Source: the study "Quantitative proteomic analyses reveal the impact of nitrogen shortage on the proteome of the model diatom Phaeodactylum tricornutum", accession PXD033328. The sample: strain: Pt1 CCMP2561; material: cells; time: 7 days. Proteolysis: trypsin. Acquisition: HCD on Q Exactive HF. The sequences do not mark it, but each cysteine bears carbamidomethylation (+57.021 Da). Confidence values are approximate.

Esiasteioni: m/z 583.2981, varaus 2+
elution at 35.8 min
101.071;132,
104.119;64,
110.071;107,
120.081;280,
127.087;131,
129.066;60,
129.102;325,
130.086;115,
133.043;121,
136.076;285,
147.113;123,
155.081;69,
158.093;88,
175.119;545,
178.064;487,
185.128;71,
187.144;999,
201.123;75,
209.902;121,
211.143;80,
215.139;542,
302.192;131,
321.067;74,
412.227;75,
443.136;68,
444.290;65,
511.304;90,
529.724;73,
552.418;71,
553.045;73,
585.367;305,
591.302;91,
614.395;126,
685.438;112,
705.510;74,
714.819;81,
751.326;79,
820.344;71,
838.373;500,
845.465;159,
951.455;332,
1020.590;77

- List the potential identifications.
    TLISCSTLDR [near certain]

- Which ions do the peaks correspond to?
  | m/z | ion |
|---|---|
| 133.043 | immonium C(cam) |
| 158.093 | y1-NH3 |
| 175.119 | y1 |
| 187.144 | a2 |
| 201.123 | int IS |
| 215.139 | b2 |
| 591.302 | y5 |
| 751.326 | y6 |
| 838.373 | y7 |
| 951.455 | y8 |

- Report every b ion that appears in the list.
  b2.

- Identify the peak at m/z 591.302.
  The m/z 591.302 peak is y5, meaning the last 5 residues (STLDR), charge 1+.

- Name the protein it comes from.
  Large ribosomal subunit protein uL18c (rpl18, A0T0J4), residues 65 to 74.

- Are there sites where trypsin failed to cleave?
  Zero missed sites.